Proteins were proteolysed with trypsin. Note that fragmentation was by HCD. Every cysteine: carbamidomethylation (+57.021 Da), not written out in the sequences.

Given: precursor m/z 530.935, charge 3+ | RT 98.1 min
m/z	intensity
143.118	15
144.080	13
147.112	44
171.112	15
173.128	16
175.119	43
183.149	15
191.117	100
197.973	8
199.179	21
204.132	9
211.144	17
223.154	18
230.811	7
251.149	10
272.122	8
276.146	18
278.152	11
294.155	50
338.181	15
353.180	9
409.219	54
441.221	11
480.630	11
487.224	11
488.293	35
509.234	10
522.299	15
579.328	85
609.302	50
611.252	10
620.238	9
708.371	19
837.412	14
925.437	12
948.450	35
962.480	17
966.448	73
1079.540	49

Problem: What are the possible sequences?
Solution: AFGVHIEEEGLAYR (confidence 0.99)

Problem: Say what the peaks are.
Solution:
191.117	a2
579.328	y5
966.448	y8
409.219	y3
294.155	internal-GVH
1079.540	y9
175.119	y1
948.450	y8-H2O
708.371	y6
223.154	internal-HI-CO
143.118	internal-GL-CO
171.112	internal-GL
338.181	y2
522.299	y4
837.412	y7
441.221	internal-FGVH
509.234	internal-HIEE
251.149	internal-HI

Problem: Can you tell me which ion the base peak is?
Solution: The ion a2 accounts for m/z 191.117: the first 2 residues (AF), charge 1+, minus CO.